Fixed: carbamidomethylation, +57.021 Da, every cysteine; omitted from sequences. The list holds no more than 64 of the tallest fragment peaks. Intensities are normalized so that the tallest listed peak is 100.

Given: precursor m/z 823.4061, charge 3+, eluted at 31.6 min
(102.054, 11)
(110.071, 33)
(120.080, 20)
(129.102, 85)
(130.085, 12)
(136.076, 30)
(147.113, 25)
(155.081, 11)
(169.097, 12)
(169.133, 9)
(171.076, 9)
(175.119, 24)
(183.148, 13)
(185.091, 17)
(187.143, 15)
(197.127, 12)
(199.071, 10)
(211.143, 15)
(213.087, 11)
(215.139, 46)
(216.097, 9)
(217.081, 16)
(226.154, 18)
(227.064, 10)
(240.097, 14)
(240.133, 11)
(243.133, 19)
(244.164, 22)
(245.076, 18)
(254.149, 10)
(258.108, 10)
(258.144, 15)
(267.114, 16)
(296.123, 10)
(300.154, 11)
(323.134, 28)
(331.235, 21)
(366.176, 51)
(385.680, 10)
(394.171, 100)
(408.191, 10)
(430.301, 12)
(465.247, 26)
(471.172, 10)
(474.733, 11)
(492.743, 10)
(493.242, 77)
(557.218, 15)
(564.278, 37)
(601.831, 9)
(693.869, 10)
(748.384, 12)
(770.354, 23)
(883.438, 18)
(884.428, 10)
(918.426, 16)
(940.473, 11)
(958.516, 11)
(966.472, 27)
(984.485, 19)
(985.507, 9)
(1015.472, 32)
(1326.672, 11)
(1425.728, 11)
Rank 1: RAAENGNGLTLEGAVPSEQDSQPK (prob. 90%)
Intensity explained: 27% | Backbone bonds with an ion: 8 of 23 | Measured neutral mass: 2467.196 Da | Residues whose order the peaks leave open: R1-G6, N7-G8, L11-V15, S17-Q22
Annotation:
y(1): 147.113
y(2): 244.164
y(8): 918.426
y(9): 1015.472
b(6)++: 300.154
b(8): 770.354
b(8)++: 385.680
b(9): 883.438
b(10): 984.485
b(10)++: 492.743
y(1)-H2O: 129.102
y(1)-NH3: 130.085
y(2)-H2O: 226.154
b(10)-H2O: 966.472
imm(E): 102.054

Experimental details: These are HCD spectra. The peptides are synthetic standards.